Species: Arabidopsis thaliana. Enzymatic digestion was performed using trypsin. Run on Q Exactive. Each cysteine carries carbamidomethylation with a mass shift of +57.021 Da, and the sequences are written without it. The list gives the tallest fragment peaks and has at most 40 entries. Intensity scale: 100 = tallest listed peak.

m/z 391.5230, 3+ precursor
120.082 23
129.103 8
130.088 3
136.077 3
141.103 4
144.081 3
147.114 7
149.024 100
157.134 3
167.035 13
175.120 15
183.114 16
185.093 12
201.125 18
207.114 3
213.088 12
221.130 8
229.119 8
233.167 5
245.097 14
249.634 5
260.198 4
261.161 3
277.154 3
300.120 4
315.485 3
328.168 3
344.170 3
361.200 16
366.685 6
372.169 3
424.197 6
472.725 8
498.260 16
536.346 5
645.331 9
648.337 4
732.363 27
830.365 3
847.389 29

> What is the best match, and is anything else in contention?
1) LDPDSFHWR, probability 99%

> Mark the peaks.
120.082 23 imm F
129.103 8 ?
130.088 3 ?
136.077 3 ?
141.103 4 ?
144.081 3 ?
147.114 7 ?
149.024 100 ?
157.134 3 ?
167.035 13 ?
175.120 15 y1
183.114 16 ?
185.093 12 DP-CO internal
201.125 18 a2
207.114 3 ?
213.088 12 DP internal
221.130 8 ?
229.119 8 b2
233.167 5 ?
245.097 14 ?
249.634 5 y3++
260.198 4 ?
261.161 3 ?
277.154 3 ?
300.120 4 PDS internal
315.485 3 y7+++
328.168 3 ?
344.170 3 y2-NH3
361.200 16 y2
366.685 6 y5++
372.169 3 SFH internal
424.197 6 y6++
472.725 8 y7++
498.260 16 y3
536.346 5 ?
645.331 9 y4
648.337 4 ?
732.363 27 y5
830.365 3 y6-NH3
847.389 29 y6